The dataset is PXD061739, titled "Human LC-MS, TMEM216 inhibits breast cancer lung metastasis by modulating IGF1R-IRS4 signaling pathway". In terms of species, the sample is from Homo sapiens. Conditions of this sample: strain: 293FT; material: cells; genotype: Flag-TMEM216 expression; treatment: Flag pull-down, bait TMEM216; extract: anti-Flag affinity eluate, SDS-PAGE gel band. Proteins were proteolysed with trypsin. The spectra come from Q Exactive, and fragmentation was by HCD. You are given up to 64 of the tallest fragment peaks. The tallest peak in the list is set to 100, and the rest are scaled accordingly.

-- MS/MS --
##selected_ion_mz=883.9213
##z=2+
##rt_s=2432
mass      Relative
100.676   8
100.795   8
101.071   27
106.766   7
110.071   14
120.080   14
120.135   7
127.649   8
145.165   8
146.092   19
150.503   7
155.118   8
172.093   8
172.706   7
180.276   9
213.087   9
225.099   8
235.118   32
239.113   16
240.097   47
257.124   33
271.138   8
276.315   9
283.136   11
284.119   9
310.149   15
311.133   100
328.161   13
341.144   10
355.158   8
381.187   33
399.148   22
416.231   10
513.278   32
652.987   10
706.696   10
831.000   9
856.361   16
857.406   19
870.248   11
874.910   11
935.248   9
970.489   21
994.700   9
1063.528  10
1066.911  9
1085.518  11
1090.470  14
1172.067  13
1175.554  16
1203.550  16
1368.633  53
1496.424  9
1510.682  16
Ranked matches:
- QQAAPDADLSQEPHLF - confident
PTMs: none
Formula: C77H115N21O27
Mass error: +0.5 ppm
Explained intensity: 64%
Protein match: Fanconi anemia group A protein (FANCA, O15360)
Residues: 1440-1455
Organism: Homo sapiens
Measured neutral mass: 1765.828 Da
Peaks accounted for: a1 101.071, H immonium 110.071, F immonium 120.080, internal PD 213.087, internal PH 235.118, b2-H2O 239.113, b2-NH3 240.097, b2 257.124, internal QAA 271.138, b3-H2O 310.149, b3-NH3 311.133, b3 328.161, internal QEP 355.158, b4-H2O 381.187, internal PDAD 399.148, y3 416.231, y4 513.278, y7 857.406, parent-H2O(2+) 874.910, y8 970.489, y9 1085.518, y12 1368.633, y14 1510.682